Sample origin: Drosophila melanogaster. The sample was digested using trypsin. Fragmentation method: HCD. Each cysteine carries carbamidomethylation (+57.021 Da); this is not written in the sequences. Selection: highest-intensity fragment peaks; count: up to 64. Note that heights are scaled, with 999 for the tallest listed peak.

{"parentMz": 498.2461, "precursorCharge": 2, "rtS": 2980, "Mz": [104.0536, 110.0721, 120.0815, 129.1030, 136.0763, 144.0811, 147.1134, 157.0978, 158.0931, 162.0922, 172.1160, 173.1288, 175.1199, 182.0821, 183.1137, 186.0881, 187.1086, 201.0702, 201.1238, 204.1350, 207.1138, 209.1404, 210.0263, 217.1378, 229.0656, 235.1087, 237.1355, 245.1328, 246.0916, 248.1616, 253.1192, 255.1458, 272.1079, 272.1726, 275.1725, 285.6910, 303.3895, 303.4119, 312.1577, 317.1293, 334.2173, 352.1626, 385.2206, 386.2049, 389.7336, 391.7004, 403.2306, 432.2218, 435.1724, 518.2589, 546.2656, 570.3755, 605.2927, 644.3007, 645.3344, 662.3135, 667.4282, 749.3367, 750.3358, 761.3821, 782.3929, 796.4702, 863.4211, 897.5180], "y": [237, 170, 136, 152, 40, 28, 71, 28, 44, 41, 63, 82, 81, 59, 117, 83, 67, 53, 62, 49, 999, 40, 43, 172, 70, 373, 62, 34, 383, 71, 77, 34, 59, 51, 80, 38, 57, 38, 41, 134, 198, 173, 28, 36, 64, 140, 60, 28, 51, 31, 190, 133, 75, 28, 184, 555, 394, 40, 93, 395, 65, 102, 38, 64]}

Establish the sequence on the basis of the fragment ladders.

The precursor has m/z 498.2461 and charge 2+, which gives a neutral mass of 994.478 Da.

y ions: C-terminus first, starting mass water plus a proton (19.018):
y1 147.1134: +128.0956 = K
y2 204.1350: +57.0216 = G
y3 275.1725: +71.0375 = A
y4 403.2306: +128.0581 = Q
y5 518.2589: +115.0283 = D
y6 605.2927: +87.0338 = S
y7 662.3135: +57.0208 = G
y8 761.3821: +99.0686 = V
From the last y ion to the whole peptide (MH+): 234.10 = possibly A + Y, or F + S, or H + P

Reading, N- to C-terminus: <gap 234.10>VGSDQAGK (unresolved stretches are given as masses).

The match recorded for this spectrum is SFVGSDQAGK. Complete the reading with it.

SF weighs 234.100, for the gap of 234.10.
Its calculated mass is 994.472 Da, and the precursor gives 994.478.

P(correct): 99%
What each peak is: 120.0815 (imm(F)), 129.1030 (y1-H2O), 147.1134 (y1), 187.1086 (y2-NH3), 204.1350 (y2), 207.1138 (a2), 235.1087 (b2), 275.1725 (y3), 385.2206 (y4-H2O), 386.2049 (y4-NH3), 403.2306 (y4), 518.2589 (y5), 605.2927 (y6), 644.3007 (y7-H2O), 662.3135 (y7), 761.3821 (y8)